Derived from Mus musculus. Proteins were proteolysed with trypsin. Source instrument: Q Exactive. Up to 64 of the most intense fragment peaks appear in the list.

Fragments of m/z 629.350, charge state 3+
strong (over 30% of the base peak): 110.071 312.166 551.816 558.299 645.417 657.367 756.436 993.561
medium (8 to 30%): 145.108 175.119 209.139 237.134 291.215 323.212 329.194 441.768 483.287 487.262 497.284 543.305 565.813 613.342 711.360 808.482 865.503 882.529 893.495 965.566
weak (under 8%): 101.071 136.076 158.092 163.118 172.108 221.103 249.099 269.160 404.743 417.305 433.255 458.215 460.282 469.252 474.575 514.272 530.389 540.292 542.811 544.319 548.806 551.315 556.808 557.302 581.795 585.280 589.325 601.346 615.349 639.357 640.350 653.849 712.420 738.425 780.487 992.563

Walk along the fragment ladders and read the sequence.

Precursor m/z 629.350 at 3+ works out to 1885.028 Da neutral mass.

From a start of water plus a proton (19.018), the y ions read from the C-terminal end:
y1 175.119: +156.101 = R
y3 329.194: +154.075 = a gap, perhaps G + P
y5 487.262: +158.068 = a gap, perhaps A + S, or G + T
y6 558.299: +71.037 = A
y7 657.367: +99.068 = V
y8 756.436: +99.069 = V
y9 893.495: +137.059 = H
From the final y ion to the whole peptide (MH+): 992.54 = an unresolved gap

b series, read from the N-terminus, starting from a proton (1.007):
b1 417.305: +416.298 = K(+144.10) with the terminal +144.10
b2 530.389: +113.084 = L/I
b3 645.417: +115.028 = D
b4 808.482: +163.065 = Y
b5 865.503: +57.021 = G
b6 993.561: +128.058 = Q

These singly charged ions give only part of the sequence: [iTRAQ4plex]-K[iTRAQ4plex]LDYGQHVVA[158.068][154.075]R. Read L as L or I.

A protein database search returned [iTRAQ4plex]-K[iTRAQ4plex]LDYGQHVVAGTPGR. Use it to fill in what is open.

GT accounts for the 158.068 gap (calc. 158.069).
PG accounts for the 154.075 gap (calc. 154.074).
The peptide's calculated mass is 1885.041 Da.

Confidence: 90%
Assignments: 657.367 [y7], 110.071 [Imm-H], 993.561 [b6], 558.299 [y6], 756.436 [y8], 645.417 [b3], 312.166 [y3-NH3], 565.813 [b7^2], 175.119 [y1], 497.284 [b6^2], 323.212 [b3^2], 865.503 [b5], 487.262 [y5], 965.566 [a6], 329.194 [y3], 209.139 [int(HV-CO)], 808.482 [b4], 893.495 [y9], 145.108 [whole tag], 237.134 [int(HV)], 433.255 [b5^2], 557.302 [b7-NH3^2], 615.349 [b8^2], 417.305 [b1], 639.357 [y7-H2O], 136.076 [Imm-Y], 530.389 [b2], 158.092 [y1-NH3], 556.808 [b7-H2O^2], 404.743 [b4^2], 780.487 [a4], 469.252 [y5-H2O], 540.292 [y6-H2O], 101.071 [Imm-Q], 738.425 [y8-H2O]